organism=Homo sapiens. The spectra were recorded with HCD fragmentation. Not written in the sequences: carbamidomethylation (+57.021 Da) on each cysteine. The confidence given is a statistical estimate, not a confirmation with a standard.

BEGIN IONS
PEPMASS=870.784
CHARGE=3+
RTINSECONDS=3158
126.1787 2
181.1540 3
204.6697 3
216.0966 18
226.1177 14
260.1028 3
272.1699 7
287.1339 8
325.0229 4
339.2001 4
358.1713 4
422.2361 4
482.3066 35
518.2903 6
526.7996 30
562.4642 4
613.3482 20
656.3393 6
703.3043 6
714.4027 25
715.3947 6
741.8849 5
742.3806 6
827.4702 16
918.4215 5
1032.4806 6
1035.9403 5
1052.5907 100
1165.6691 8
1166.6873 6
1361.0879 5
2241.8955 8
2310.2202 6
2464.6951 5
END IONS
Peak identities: 272.17 (y2+), 482.31 (y4+), 613.35 (y5+), 714.40 (y6+), 827.47 (y7+), 1052.59 (y9+), 526.80 (y9++), 1165.67 (y10+), 216.10 (b2+), 287.13 (b3+), 358.17 (b4+), 656.34 (b8+), 518.29 (y9-NH3++), 226.12 (int PQ), 339.20 (int QLP)
Candidate: SQAAGLGASQMLDSQLPQLTMPLPR
Conf.: 90%
Other possibilities: -
Modified residues: none
Chemical formula: C111H188N32O36S2
Calculated mass: 2609.3305 Da
Species: Homo sapiens
Neutral mass: 2609.330 Da